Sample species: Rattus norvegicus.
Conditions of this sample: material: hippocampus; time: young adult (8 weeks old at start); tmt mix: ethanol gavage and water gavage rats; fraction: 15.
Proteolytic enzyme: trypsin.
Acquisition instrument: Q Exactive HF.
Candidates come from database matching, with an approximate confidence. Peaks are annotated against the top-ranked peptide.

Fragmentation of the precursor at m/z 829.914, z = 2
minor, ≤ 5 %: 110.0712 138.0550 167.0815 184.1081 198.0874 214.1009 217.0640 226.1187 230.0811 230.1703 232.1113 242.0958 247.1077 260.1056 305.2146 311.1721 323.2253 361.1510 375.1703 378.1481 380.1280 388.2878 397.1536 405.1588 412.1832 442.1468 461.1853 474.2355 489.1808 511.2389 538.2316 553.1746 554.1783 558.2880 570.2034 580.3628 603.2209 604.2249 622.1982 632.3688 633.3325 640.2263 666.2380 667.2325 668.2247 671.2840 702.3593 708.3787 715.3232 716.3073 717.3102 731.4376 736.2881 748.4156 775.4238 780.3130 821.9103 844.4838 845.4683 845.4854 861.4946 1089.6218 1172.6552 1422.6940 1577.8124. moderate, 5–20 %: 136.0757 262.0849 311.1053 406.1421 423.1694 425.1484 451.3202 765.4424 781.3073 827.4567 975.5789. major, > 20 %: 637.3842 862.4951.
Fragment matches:
451.3202,y1
580.3628,y2
637.3842,y3
765.4424,y4
862.4951,y5
975.5789,y6
1089.6218,y7
260.1056,b2
423.1694,b3
570.2034,b4
748.4156,y4-NH3
844.4838,y5-H2O
845.4683,y5-NH3
1172.6552,y8-CH4SO
242.0958,b2-H2O
405.1588,b3-H2O
406.1421,b3-NH3
553.1746,b4-NH3
666.2380,b5-H2O
232.1113,a2
226.1187,internal PQ
262.0849,internal M(ox)N
311.1053,internal YM(ox)
375.1703,internal M(ox)NL
412.1832,internal PQGE
425.1484,internal YM(ox)N
442.1468,internal MYM(ox)
538.2316,internal YM(ox)NL
136.0757,Imm-Y
305.2146,intact tag
Candidates:
1. QMYM(ox)NLPQGEK(tmtpro) (confidence 99%)
Mods: oxidation on M4 and a TMTpro tag on K11 | Formula: C65[13C]7H116N16[15N]2O22S2 | Explained intensity: 70% | Cleavages seen: 9 of 10